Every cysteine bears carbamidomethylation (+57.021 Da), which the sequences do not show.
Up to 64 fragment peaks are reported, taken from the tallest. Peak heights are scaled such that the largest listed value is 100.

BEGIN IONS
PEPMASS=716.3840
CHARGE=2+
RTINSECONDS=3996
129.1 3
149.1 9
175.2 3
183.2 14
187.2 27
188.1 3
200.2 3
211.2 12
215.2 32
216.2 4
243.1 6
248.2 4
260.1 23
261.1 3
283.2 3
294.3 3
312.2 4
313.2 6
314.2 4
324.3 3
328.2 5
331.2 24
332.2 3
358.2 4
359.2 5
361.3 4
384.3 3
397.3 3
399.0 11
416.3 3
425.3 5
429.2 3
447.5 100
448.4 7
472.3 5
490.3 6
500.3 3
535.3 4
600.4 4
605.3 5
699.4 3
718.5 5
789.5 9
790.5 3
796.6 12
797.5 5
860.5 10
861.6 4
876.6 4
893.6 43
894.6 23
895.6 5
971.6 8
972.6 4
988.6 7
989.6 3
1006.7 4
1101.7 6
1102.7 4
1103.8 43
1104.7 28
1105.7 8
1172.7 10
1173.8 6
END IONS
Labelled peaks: 331.2 [b3], 260.1 [b2], 1172.7 [y11], 860.5 [y8], 789.5 [y7], 971.6 [y9-NH3], 988.6 [y9], 1101.7 [y10], 243.1 [b2-NH3], 490.3 [y4], 1173.8 [y11 13C], 313.2 [b3-H2O], 605.3 [y5], 718.5 [y6], 472.3 [y4-H2O], 248.2 [y2], 861.6 [y8 13C], 1102.7 [y10 13C], 361.3 [y3], 972.6 [y9-NH3 13C], 989.6 [y9 13C], 129.1 [y1-H2O], 790.5 [y7 13C], 416.3 [a4]
Assignment: MQALQAALDELTK, 0.99
Formula: C61H106N16O21S
Mass error: +6.7 ppm
Intensity explained: 27%
Backbone bonds with an ion: 10 of 12
Protein match: Uncharacterized protein (Tb11.02.0800, Q386I2)

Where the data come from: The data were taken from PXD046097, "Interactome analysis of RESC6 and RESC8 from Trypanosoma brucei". Species sampled: Trypanosoma brucei. Conditions of this sample: strain: procyclic form 29-13; material: mitochondrial extract; extract: streptavidin pulldown of biotinylated proteins; genotype: RESC8-TurboID, RESC14 RNAi. Protease for the digest: trypsin. Fragment spectra were generated by HCD and measured on Orbitrap Fusion Lumos. Fragment tolerance: 0.5 m/z.